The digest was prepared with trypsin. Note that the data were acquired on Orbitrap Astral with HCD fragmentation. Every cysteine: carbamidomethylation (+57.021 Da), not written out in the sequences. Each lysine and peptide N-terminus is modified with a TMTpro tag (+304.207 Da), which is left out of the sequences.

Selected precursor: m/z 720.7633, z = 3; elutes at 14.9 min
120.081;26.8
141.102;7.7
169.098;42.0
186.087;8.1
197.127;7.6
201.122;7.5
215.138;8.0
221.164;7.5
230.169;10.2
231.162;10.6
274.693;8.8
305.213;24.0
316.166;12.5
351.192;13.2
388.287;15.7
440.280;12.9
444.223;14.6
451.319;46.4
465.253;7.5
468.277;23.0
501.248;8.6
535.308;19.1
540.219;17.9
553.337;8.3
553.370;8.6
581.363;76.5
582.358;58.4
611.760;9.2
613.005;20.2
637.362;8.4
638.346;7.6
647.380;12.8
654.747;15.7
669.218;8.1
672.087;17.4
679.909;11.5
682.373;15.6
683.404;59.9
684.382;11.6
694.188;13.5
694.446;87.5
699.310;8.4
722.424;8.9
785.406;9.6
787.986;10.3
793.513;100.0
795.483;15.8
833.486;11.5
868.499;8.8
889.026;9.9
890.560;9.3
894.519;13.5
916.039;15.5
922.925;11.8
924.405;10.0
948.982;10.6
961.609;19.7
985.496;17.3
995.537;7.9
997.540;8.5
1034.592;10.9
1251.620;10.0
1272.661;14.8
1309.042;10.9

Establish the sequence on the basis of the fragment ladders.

The neutral mass is 2159.268 Da for the 3+ precursor at m/z 720.7633.

y series, read from the C-terminus, beginning at water plus a proton (19.018):
y1 451.319: +432.301 = K(+304.21)
y2 582.358: +131.039 = M
y3 683.404: +101.046 = T
Interval from the last y ion to the full peptide (MH+): 1476.87 = an unassigned stretch

With a proton (1.007) as the starting point, the b ladder from the N-terminus reads:
b1 468.277: +467.270 = Y with the terminal +304.21
b2 581.363: +113.086 = L/I
b3 694.446: +113.083 = L/I
b4 793.513: +99.067 = V
b5 890.560: +97.047 = P
b6 961.609: +71.049 = A

b 961.609 plus y 683.404 differs from the neutral mass plus two protons by 516.27 = an unassigned stretch

These steps get as far as YLLVPA[516.27 Da]TMK, leaving the gaps open. L stands for leucine or isoleucine, which have the same mass.

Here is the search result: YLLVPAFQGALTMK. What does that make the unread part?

- FQGAL: calculated 516.270, observed 516.27
The whole peptide comes to 2159.267 Da, against 2159.268 measured.

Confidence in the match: 99%
Ions assigned:
mz,ion
451.319,y1
582.358,y2
683.404,y3
684.382,y10++
468.277,b1
581.363,b2
694.446,b3
793.513,b4
890.560,b5
961.609,b6
1034.592,y7-H2O
440.280,a1
553.370,a2
141.102,int PA-CO
169.098,int PA
186.087,int QG
197.127,int VP
215.138,int LT
316.166,int PAF
444.223,int PAFQ
501.248,int PAFQG
120.081,imm F
305.213,intact tag